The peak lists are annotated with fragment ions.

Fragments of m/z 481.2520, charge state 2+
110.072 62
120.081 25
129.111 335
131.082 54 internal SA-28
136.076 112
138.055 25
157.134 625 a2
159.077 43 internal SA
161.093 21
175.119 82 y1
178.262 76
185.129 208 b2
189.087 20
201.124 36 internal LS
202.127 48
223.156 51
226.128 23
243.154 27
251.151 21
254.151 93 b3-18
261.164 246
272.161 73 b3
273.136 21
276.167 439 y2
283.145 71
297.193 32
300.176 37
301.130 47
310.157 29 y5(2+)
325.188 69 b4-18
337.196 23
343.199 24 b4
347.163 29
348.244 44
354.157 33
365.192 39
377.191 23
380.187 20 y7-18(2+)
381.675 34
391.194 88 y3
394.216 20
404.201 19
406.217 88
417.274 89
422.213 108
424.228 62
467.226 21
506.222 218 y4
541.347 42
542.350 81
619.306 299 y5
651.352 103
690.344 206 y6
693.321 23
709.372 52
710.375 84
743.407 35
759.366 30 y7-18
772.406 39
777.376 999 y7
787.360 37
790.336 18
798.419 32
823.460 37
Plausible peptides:
1. ALSAIDDTR (99%)
Precursor error: +1.9 ppm
Intensity explained: 59%
Backbone bonds with an ion: 7 of 8
Organism: Rhizobium etli
Neutral mass: 960.489 Da

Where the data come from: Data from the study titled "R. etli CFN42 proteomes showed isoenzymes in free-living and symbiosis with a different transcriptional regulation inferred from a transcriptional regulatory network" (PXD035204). Organism: Rhizobium etli CFN 42. Sample conditions: strain: CFN42; material: free-living cells; setting: free-living culture; time: 6 h growth; medium: minimal medium with ammonium chloride and succinate. Enzymatic digestion was performed using trypsin. Mass spectrometer LTQ, fragmentation HCD.